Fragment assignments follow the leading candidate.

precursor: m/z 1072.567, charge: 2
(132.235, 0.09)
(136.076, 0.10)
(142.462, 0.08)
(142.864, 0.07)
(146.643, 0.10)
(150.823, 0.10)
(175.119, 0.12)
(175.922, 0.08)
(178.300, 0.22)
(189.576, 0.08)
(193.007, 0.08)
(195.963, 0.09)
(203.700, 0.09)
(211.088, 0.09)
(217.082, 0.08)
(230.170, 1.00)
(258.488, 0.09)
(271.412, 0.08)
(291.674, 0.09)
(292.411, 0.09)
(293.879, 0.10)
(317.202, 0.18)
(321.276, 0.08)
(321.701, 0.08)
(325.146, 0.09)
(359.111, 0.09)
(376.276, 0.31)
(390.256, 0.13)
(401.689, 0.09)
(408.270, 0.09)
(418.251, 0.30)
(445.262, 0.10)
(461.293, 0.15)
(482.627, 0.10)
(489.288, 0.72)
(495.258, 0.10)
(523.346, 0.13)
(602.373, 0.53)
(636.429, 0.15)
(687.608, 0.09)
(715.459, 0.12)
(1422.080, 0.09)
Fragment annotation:
intact tag	230.170
b1	317.202
y1	376.276
a2	390.256
b2	418.251
a3	461.293
b3	489.288
y2	523.346
b4	602.373
y3	636.429
b5	715.459
First choice: [+229.1629]-STAIIFDDDEGDLFK[+229.1629] [near certain]
Intensity explained: 56%
Backbone bonds with an ion: 8 of 14
Neutral mass: 2143.119 Da

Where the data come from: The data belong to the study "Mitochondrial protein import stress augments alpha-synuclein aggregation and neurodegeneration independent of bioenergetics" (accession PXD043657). The material is from Mus musculus. Sample conditions: material: spinal cord, Triton X-100 insoluble fraction; extract: 0.5% Triton X-100 insoluble fraction. The digest was prepared with trypsin. Acquisition instrument: Orbitrap Fusion Lumos.